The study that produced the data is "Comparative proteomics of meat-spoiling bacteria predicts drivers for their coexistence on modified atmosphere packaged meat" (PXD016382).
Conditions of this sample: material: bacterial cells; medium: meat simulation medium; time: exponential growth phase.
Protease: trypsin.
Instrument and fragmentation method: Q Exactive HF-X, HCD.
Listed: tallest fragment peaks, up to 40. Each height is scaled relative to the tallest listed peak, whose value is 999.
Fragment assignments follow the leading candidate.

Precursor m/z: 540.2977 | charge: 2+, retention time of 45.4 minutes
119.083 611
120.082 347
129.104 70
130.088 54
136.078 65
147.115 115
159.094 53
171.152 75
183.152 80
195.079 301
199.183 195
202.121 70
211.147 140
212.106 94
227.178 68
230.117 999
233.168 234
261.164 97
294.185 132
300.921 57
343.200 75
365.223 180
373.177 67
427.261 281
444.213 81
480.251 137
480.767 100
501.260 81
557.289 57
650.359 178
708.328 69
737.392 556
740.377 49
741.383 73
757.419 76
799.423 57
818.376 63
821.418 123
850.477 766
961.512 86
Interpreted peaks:
* 147.115 = y1 +K
* 294.185 = y2 +F
* 365.223 = y3 +A
* 480.251 = y4 +D
* 650.359 = y6 +GI
* 737.392 = y7 +S
* 850.477 = y8 +L
* 230.117 = b2 +TQ
* 343.200 = b3 +L
* 129.104 = y1-H2O
* 130.088 = y1-NH3
* 961.512 = y9-NH3
* 480.767 = y9-H2O++
* 212.106 = b2-H2O
* 202.121 = a2
* 373.177 = int SGID
* 120.082 = immonium F
Candidates, best first: {"TQLSGIDAFK": "99%"}
Modified residues: none | Calculated monoisotopic mass: 1078.5659 Da | Intensity explained: 57% | Backbone bonds with an ion: 7 of 9 | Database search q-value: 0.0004 | Protein: Alanine--tRNA ligase (alaS, A0ABP2B520) | Residues: 393-402 | Taxon: Leuconostoc gasicomitatum | Precursor neutral mass: 1078.581 Da